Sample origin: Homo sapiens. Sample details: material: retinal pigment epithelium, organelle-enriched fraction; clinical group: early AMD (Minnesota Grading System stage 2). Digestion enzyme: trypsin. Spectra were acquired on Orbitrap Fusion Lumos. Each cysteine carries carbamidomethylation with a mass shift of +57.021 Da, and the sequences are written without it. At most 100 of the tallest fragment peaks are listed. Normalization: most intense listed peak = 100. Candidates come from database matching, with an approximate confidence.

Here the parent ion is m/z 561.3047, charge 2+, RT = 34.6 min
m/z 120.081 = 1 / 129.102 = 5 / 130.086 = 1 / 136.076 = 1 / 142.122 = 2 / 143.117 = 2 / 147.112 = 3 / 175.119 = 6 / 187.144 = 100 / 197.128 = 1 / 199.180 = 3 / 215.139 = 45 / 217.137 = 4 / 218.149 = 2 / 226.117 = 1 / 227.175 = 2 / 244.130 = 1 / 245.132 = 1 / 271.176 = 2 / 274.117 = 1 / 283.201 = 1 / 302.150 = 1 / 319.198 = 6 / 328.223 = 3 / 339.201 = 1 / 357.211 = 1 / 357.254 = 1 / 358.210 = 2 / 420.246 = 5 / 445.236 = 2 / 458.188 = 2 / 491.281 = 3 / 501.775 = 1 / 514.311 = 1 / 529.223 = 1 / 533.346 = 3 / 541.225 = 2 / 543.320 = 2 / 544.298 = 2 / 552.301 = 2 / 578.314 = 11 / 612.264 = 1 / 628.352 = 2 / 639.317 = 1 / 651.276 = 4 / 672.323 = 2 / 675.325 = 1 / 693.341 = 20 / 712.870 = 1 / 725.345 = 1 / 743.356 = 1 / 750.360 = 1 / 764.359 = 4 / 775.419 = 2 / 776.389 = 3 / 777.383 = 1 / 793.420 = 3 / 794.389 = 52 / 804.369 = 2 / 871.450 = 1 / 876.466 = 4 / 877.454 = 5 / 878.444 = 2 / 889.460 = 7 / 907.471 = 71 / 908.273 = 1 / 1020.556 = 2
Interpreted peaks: y1 +K = 147.112, y2 +A = 218.149, y3 +T = 319.198, y4 +T = 420.246, y5 +A = 491.281, y6 +S = 578.314, y7 +D = 693.341, y8 +T = 794.389, y9 +L = 907.471, y10 +L = 1020.556, b2 +TL = 215.139, b3 +L = 328.223, b5 +TD = 544.298, y1-H2O = 129.102, y1-NH3 = 130.086, y7-H2O = 675.325, y9-H2O = 889.460, y9-H2O 2+ = 445.236, y10-H2O 2+ = 501.775, b2-H2O = 197.128, a2 = 187.144, parent-H2O 2+ = 552.301, internal-LL-CO = 199.180, internal-LL = 227.175
Peptide call: TLLTDSATTAK 99%
Error: -2.4 ppm; Explained intensity: 80%; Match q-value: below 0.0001; Source protein: Unconventional myosin-VIIa (MYO7A, Q13402); Order taken from the database: none